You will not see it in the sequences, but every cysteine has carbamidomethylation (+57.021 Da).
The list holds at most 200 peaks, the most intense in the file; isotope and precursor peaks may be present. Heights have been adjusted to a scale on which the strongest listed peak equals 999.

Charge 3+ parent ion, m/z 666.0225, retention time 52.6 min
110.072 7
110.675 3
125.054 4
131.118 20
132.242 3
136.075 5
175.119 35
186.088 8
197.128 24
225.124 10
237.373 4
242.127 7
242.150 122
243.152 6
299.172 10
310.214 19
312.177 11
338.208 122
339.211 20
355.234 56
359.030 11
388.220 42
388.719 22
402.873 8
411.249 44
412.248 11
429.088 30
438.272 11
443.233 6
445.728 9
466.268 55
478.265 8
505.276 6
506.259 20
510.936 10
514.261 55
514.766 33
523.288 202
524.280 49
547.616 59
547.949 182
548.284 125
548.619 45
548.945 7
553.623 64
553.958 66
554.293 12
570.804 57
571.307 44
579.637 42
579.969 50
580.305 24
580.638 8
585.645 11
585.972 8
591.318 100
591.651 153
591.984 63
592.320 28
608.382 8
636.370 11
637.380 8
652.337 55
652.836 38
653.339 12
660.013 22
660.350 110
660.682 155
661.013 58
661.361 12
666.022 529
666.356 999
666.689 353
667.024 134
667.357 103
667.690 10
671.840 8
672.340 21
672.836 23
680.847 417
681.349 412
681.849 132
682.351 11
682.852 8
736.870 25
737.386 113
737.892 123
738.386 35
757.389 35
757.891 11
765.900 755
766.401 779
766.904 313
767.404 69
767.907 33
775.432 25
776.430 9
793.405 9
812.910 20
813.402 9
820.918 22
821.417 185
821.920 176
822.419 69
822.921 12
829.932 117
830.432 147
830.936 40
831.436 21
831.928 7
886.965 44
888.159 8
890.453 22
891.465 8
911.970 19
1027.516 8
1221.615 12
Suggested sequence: [Gln->pyro-Glu]-QILQGLGYLHDNHIVHR
Estimated probability: 0.99
Alternatives: n/a
Modifications: cyclisation to pyroglutamate on the N-terminus; Molecular formula: C90H138N28O24; Share of listed intensity explained: 89%; Cleavages seen: 14 of 16; Protein: Mitogen-activated protein kinase kinase kinase 6 (MAP3K6, O95382); Position in protein: 754-770; Species: Homo sapiens; Precursor neutral mass: 1995.046 Da; Residues whose order the peaks leave open: Q1-I2, N12-H13
Fragment annotation: H immonium = 110.072 | Y immonium = 136.075 | y1 = 175.119 | internal QG = 186.088 | a2 = 197.128 | b2 = 225.124 | internal LQ = 242.150 | internal LQ M+1 = 243.152 | internal LQG = 299.172 | a3 = 310.214 | y2 = 312.177 | b3 = 338.208 | b3 M+1 = 339.211 | internal ILQ = 355.234 | y6^2 = 388.220 | y6^2 M+1 = 388.719 | y3 = 411.249 | y3 M+1 = 412.248 | a4 = 438.272 | y7^2 = 445.728 | b4 = 466.268 | b5-H2O = 505.276 | b5-NH3 = 506.259 | y8^2 = 514.261 | y8^2 M+1 = 514.766 | b5 = 523.288 | y14^3 = 553.623 | y14^3 M+1 = 553.958 | y14^3 M+2 = 554.293 | y9^2 = 570.804 | y9^2 M+1 = 571.307 | y15^3 = 591.318 | y15^3 M+1 = 591.651 | y15^3 M+2 = 591.984 | y15^3 M+3 = 592.320 | b6 = 636.370 | y10^2 = 652.337 | y10^2 M+1 = 652.836 | y10^2 M+2 = 653.339 | parent-H2O^3 = 660.013 | parent-NH3^3 = 660.350 | parent-NH3^3 M+1 = 660.682 | parent-NH3^3 M+2 = 661.013 | parent^3 = 666.022 | parent^3 M+1 = 666.356 | parent^3 M+2 = 666.689 | parent^3 M+3 = 667.024 | y11-H2O^2 = 671.840 | y11-NH3^2 = 672.340 | y11-NH3^2 M+1 = 672.836 | y11^2 = 680.847 | y11^2 M+1 = 681.349 | y11^2 M+2 = 681.849 | y11^2 M+3 = 682.351 | b13^2 = 736.870 | y12^2 = 737.386 | y12^2 M+1 = 737.892 | y13-NH3^2 = 757.389 | y13-NH3^2 M+1 = 757.891 | y13^2 = 765.900 | y13^2 M+1 = 766.401 | y13^2 M+2 = 766.904 | y13^2 M+3 = 767.404 | y6 = 775.432 | y6 M+1 = 776.430 | b14^2 = 793.405 | y14-H2O^2 = 820.918 | y14-NH3^2 = 821.417 | y14-NH3^2 M+1 = 821.920 | y14-NH3^2 M+2 = 822.419 | y14-NH3^2 M+3 = 822.921 | y14^2 = 829.932 | y14^2 M+1 = 830.432 | y14^2 M+2 = 830.936 | y14^2 M+3 = 831.436 | y7 = 890.453 | y8 = 1027.516 | b11 = 1221.615

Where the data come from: The sample comes from Homo sapiens. Peptides were produced with trypsin as the protease. Method used for fragmentation: HCD.